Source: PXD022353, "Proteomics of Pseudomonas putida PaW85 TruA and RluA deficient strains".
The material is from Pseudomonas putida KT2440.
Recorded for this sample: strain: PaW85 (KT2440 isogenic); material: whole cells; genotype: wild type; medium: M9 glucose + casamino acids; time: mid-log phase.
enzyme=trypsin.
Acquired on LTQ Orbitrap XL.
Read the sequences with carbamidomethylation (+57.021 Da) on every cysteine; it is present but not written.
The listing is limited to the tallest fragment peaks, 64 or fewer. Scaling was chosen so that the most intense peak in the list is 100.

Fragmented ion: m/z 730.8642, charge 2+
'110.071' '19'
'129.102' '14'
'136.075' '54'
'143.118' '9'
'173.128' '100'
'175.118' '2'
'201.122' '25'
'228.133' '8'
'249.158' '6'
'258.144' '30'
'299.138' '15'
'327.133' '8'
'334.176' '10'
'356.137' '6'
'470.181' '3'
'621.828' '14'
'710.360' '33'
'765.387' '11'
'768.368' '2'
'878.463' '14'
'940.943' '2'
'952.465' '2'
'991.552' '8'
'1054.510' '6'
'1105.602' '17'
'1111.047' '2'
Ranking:
  SMHNLLSEVFQR	0.90
Formula: C63H101N19O19S
Calculated mass: 1459.7242 Da
Error: -7.1 ppm
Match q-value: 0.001
Organism: Pseudomonas putida
Explained peaks:
'110.071' '19' imm. H
'129.102' '14' ?
'136.075' '54' ?
'143.118' '9' ?
'173.128' '100' ?
'175.118' '2' y1
'201.122' '25' ?
'228.133' '8' ?
'249.158' '6' ?
'258.144' '30' ?
'299.138' '15' ?
'327.133' '8' ?
'334.176' '10' ?
'356.137' '6' b3
'470.181' '3' b4
'621.828' '14' y10 2+
'710.360' '33' ?
'765.387' '11' y6
'768.368' '2' ?
'878.463' '14' y7
'940.943' '2' ?
'952.465' '2' ?
'991.552' '8' y8
'1054.510' '6' ?
'1105.602' '17' y9
'1111.047' '2' ?